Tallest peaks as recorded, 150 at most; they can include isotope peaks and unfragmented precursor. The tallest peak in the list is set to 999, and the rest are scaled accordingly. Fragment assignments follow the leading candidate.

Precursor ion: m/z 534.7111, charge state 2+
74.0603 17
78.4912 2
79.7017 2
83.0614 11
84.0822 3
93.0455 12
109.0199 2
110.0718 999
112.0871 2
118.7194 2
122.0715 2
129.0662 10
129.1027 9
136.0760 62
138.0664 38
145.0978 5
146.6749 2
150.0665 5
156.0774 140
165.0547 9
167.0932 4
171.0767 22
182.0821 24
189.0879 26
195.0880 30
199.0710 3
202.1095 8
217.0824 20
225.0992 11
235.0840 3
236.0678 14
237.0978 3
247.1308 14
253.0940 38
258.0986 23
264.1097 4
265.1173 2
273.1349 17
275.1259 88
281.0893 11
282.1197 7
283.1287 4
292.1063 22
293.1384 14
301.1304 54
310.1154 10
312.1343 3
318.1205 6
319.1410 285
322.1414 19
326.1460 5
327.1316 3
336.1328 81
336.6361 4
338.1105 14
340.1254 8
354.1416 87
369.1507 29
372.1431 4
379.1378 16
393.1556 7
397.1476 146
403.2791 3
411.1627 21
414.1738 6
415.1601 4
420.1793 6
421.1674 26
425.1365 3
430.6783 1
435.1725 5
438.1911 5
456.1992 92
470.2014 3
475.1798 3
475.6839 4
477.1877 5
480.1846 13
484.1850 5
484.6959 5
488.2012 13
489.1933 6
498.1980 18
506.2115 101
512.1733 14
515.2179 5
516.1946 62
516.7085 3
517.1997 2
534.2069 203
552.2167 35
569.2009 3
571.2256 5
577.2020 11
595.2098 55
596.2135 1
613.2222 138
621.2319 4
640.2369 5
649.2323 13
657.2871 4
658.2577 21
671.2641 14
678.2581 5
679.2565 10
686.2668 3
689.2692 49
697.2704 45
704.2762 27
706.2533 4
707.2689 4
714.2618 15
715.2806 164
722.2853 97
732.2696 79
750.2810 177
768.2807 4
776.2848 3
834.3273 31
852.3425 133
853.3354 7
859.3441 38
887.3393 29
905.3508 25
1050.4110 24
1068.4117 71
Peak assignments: 182.08 (y1 +Y), 319.14 (y2 +H), 456.20 (y3 +H), 571.23 (y4 +D), 658.26 (y5 +S), 715.28 (y6 +G), 852.34 (y7 +H), 484.19 (y8 2+ +D), 217.08 (b2 +TD), 354.14 (b3 +H), 411.16 (b4 +G), 498.20 (b5 +S), 613.22 (b6 +D), 750.28 (b7 +H), 887.34 (b8 +H), 301.13 (y2-H2O), 438.19 (y3-H2O), 697.27 (y6-H2O), 834.33 (y7-H2O), 475.18 (y8-H2O 2+), 199.07 (b2-H2O), 336.13 (b3-H2O), 393.16 (b4-H2O), 480.18 (b5-H2O), 595.21 (b6-H2O), 732.27 (b7-H2O), 435.17 (b8-H2O 2+), 74.06 (a1), 189.09 (a2), 326.15 (a3), 470.20 (a5), 722.29 (a7), 859.34 (a8), 1068.41 (prec), 167.09 (internal HG-CO), 195.09 (internal HG), 225.10 (internal DH-CO), 247.13 (internal HH-CO), 253.09 (internal DH), 264.11 (internal HGS-H2O), 275.13 (internal HH), 282.12 (internal HGS), 310.12 (internal DHG), 340.13 (internal SDH), 397.15 (internal DHGS), 477.19 (internal SDHH), 110.07 (immonium H), 136.08 (immonium Y), 596.21 (b6-H2O isotope)
Call: TDHGSDHHY
Certainty: firm, 99%
Modifications: none
Chemical formula: C44H57N15O17
Calculated monoisotopic mass: 1067.4057 Da
Mass error: +1.8 ppm
Share of listed intensity explained: 73%
From protein: RNA-binding protein 7 (RBM7, Q9Y580)
Residues: 220-228

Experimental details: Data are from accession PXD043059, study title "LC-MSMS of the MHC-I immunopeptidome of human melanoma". The sample was sourced from Homo sapiens. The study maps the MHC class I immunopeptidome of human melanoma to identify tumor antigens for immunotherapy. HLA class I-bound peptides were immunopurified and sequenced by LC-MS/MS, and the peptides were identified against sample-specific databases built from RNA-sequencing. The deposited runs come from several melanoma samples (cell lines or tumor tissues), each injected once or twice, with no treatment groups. Recorded for this sample: extract: MHC class I immunoprecipitated peptides. Protease: none. Acquisition was done on orbitrap.